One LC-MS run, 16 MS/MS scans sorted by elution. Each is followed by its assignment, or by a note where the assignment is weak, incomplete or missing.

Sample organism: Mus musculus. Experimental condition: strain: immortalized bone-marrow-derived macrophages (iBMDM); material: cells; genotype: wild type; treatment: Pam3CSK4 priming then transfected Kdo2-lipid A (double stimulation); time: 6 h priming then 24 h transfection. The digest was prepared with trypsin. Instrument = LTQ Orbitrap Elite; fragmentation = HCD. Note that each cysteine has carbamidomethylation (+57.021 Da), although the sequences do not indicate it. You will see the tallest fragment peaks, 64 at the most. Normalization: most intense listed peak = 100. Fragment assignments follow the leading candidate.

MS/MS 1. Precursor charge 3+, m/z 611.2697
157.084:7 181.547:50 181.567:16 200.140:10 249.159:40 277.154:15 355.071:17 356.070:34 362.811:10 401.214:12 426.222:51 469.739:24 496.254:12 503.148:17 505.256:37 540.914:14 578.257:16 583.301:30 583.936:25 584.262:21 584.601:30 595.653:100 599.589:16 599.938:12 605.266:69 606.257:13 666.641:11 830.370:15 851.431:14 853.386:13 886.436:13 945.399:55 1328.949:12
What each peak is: 426.222 y8++, 469.739 y9++, 496.254 y10-H2O++, 503.148 b4-NH3, 505.256 y10++, 583.301 y12++, 605.266 precursor-H2O+++, 851.431 y8
Candidate: QDEM[+15.9949]M[+15.9949]GVASPGHGVQEK (90%)

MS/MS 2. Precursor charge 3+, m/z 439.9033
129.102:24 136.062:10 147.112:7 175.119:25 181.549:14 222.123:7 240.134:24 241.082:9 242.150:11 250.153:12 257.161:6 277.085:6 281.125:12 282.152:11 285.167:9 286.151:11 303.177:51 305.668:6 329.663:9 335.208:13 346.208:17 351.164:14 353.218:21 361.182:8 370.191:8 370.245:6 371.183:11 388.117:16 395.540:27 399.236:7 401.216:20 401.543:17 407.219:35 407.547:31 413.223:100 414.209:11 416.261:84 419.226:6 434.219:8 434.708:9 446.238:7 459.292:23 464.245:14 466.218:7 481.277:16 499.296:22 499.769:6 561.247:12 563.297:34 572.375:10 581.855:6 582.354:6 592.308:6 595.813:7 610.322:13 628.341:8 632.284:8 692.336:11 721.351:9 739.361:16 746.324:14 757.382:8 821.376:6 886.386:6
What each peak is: 129.102 y1-H2O, 147.112 y1, 257.161 y2-H2O, 281.125 b4++, 285.167 b2, 346.208 y3, 414.209 b3, 459.292 y4, 561.247 b4, 572.375 y5, 632.284 b5, 746.324 b6
Candidate: RQEM[+15.9949]ANILAQK (90%)
Looks chimeric with: EKLQEEM[+15.9949]LQR (3+, m/z 440.56): 175.119 y1, 303.177 y2, 416.261 y3, 563.297 y4, 692.336 y5, 821.376 y6

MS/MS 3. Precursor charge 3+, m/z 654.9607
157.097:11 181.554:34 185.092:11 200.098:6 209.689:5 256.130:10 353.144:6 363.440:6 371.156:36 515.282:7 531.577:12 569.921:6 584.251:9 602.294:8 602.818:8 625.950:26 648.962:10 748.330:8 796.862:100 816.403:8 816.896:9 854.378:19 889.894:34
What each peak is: 157.097 a2, 185.092 b2, 256.130 b3, 353.144 b4-H2O, 371.156 b4, 569.921 y14+++, 584.251 y9++, 625.950 y16+++, 648.962 precursor-H2O+++, 748.330 y12++, 796.862 y13++, 854.378 y14++, 889.894 y15++
Candidate: SPADPSIQNSDKCEVCR (90%)

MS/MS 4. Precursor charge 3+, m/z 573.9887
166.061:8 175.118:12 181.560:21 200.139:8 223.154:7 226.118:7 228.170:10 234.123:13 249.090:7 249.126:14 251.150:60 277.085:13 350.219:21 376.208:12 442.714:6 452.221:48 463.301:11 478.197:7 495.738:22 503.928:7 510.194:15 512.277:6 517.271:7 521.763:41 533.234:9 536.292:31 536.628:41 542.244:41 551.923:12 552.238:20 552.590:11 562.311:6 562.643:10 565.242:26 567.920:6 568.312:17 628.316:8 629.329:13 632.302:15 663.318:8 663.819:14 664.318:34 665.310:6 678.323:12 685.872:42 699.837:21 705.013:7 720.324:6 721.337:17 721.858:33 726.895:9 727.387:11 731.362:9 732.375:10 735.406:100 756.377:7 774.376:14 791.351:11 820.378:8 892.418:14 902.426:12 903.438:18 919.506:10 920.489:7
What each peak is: 175.118 y1, 223.154 a2, 251.150 b2, 350.219 b3, 442.714 y7-H2O++, 463.301 b4, 536.292 y13+++, 536.628 y13+++ isotope, 568.312 precursor-NH3+++, 629.329 y10++, 685.872 y11++, 726.895 y12-NH3++, 735.406 y12++, 774.376 y6, 902.426 y7
Candidate: LHVLLNKQEENQVR (90%)

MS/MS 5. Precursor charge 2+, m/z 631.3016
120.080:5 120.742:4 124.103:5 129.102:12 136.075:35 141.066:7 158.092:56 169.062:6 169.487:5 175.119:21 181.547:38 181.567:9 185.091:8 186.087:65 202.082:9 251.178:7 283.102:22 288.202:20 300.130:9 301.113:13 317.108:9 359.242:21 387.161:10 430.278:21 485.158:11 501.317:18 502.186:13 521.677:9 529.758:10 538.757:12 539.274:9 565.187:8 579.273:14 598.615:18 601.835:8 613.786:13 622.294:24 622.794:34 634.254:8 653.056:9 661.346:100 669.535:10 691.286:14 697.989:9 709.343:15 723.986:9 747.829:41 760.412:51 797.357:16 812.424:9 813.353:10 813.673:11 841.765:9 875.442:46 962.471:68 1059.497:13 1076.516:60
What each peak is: 158.092 a2, 169.062 b2-NH3, 175.119 y1, 186.087 b2, 202.082 int NS, 283.102 b3-NH3, 288.202 y2, 300.130 b3, 317.108 int NSD, 359.242 y3, 387.161 b4, 430.278 y4, 485.158 b5-NH3, 501.317 y5, 502.186 b5, 529.758 y10-H2O++, 538.757 y10++, 622.294 precursor-H2O++, 622.794 precursor-NH3++, 661.346 y6, 760.412 y7, 875.442 y8, 962.471 y9, 1059.497 y10-NH3, 1076.516 y10
Candidate: NANSDVCAAALR (99%)

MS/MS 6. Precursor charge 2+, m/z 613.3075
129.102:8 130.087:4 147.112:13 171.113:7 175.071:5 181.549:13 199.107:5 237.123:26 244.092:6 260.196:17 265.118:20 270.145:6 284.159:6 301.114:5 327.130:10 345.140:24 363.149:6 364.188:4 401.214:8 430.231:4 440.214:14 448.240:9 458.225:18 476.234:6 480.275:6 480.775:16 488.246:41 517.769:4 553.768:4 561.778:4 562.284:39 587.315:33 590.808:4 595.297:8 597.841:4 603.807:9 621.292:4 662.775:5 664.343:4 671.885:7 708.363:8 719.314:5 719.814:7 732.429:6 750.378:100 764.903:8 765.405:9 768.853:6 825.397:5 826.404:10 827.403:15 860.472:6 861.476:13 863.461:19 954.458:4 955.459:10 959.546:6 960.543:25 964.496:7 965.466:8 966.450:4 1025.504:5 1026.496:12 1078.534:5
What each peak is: 175.071 b2, 244.092 b3-H2O, 284.159 int VSP, 345.140 b4-H2O, 363.149 b4, 401.214 y3, 448.240 a5, 458.225 b5-H2O, 476.234 b5, 488.246 y4, 587.315 y5, 621.292 b6-H2O, 750.378 y6, 825.397 b8, 863.461 y7
Candidate: SSSTIYVSPER (99%)

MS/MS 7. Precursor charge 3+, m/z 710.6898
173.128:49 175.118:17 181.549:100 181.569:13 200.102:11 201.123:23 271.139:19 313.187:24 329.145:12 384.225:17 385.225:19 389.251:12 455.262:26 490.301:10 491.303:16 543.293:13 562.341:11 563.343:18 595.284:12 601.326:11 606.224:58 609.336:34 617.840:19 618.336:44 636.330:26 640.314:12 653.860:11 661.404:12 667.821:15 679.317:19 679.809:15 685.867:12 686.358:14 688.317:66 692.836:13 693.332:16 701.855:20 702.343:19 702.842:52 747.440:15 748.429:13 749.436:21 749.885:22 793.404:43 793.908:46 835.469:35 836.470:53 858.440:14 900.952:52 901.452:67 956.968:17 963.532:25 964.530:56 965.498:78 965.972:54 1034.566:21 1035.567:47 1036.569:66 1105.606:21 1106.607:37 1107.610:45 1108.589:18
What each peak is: 173.128 a2, 175.118 y1, 201.123 b2, 543.293 y9++, 636.330 y11++, 685.867 y12++, 749.885 y13++, 793.404 y14++, 793.908 y14++ isotope, 900.952 y16++, 901.452 y16++ isotope, 956.968 y17-NH3++
Candidate: SLESQSQVADQQEANALRR (90%)

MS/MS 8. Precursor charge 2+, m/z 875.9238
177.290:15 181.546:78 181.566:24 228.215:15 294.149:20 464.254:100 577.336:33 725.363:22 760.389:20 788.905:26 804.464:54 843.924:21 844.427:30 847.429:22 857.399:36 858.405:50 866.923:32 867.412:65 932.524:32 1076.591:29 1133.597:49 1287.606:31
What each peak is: 294.149 y2, 464.254 y4, 577.336 y5, 760.389 y19++, 788.905 y20++, 804.464 y8, 843.924 precursor-CH4SO++, 844.427 precursor-CH4SO++ isotope, 866.923 precursor-H2O++, 867.412 precursor-NH3++, 932.524 y10, 1076.591 y12, 1133.597 y13, 1287.606 b18
Candidate: SSGAGGGGSGGSGAGGLIGLM[+15.9949]K (90%)

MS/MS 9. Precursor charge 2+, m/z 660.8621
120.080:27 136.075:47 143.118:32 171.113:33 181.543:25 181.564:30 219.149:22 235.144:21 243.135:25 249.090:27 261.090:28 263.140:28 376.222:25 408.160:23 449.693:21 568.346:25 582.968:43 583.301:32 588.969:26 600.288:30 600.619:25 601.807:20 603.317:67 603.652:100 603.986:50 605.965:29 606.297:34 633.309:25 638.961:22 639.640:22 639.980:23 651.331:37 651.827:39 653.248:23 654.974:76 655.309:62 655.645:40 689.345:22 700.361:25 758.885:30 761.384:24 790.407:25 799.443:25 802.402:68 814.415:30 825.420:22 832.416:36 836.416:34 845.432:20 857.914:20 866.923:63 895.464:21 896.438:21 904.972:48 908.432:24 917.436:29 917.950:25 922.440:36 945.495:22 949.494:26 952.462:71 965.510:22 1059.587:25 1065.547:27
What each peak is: 136.075 imm(Y), 235.144 a2, 263.140 b2, 376.222 b3, 633.309 y5, 761.384 y6, 799.443 b7-H2O, 814.415 y7-H2O, 832.416 y7, 945.495 y8
Candidate: VYIIAQESELR (90%)

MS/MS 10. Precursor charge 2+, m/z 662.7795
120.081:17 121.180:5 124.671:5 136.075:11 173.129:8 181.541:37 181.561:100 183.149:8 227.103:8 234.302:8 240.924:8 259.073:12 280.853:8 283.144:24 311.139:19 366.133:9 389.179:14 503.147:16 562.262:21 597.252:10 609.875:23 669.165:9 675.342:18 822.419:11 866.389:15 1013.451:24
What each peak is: 120.081 imm(F), 259.073 b2, 503.147 b4, 562.262 y4, 675.342 y5, 822.419 y6
Candidate: [-17.0265]-QM[+15.9949]EDFLDNWK (90%)

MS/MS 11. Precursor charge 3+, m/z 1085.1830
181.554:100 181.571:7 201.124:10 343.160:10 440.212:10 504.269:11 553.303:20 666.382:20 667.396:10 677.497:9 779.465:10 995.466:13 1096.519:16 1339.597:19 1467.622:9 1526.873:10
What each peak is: 201.124 a2, 343.160 b3, 440.212 b4, 504.269 y4, 553.303 b5, 666.382 b6, 779.465 b7, 995.466 y8, 1096.519 y9, 1339.597 y12
Candidate: DLNPLILSNCQYQVQQGGETSQEFDLEK (90%)

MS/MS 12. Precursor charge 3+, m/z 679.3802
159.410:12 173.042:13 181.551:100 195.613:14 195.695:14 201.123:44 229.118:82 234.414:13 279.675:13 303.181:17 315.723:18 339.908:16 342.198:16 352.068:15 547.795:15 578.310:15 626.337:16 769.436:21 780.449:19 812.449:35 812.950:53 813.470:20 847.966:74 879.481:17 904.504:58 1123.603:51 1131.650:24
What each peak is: 201.123 a2, 229.118 b2, 342.198 b3, 626.337 y10++, 780.449 y14-CH4SO++, 812.449 y14++, 812.950 y14++ isotope, 847.966 y15++, 879.481 y7, 904.504 y16++, 1123.603 y9
Candidate: VEIASAITKPFPFLM[+15.9949]SLR (90%)

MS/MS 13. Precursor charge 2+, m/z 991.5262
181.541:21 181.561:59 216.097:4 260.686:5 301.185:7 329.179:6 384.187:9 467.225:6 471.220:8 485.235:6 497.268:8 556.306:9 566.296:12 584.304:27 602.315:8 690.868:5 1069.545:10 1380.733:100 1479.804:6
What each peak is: 216.097 b3, 301.185 a4, 329.179 b4, 485.235 b6-H2O, 584.304 b7-H2O, 602.315 b7, 690.868 y13++, 1069.545 y10, 1380.733 y13, 1479.804 y14
Candidate: TGGISSVPTLSSLNLFSSSK (90%)

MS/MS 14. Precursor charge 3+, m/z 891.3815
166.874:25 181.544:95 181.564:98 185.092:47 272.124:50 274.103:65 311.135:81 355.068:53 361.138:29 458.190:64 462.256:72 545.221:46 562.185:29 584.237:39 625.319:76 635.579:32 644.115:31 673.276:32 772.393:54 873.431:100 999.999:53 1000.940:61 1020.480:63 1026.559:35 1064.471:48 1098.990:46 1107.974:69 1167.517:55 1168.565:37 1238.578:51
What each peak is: 185.092 b2, 272.124 b3, 274.103 int SGE, 311.135 b4-H2O, 361.138 int SGES, 458.190 b5, 462.256 y4, 545.221 b6, 584.237 b7-H2O, 625.319 y5, 673.276 b8, 772.393 y6, 873.431 y7, 1020.480 y8, 1064.471 y21++, 1098.990 y22-H2O++, 1107.974 y22++, 1167.517 y9, 1238.578 y10
Candidate: [+42.0106]-AASGESGASGGGGSTEEAFM[+15.9949]TFYSEVK (90%)

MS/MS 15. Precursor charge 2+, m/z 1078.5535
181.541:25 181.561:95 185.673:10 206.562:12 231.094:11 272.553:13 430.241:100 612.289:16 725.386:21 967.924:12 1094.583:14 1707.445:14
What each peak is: 430.241 y4, 612.289 b5, 725.386 b6, 1094.583 b9
Candidate: [+42.0106]-AELQQLQQLQEFDIPTGR (60%)

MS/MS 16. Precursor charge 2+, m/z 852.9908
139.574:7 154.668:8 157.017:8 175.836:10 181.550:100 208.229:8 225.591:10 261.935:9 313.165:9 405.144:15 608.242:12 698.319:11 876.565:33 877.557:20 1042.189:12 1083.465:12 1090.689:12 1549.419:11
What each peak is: 405.144 b3, 698.319 b6-H2O, 876.565 y8, 1090.689 y10
Candidate: [+42.0106]-M[+15.9949]QSPLTIPVPVPVLR (60%)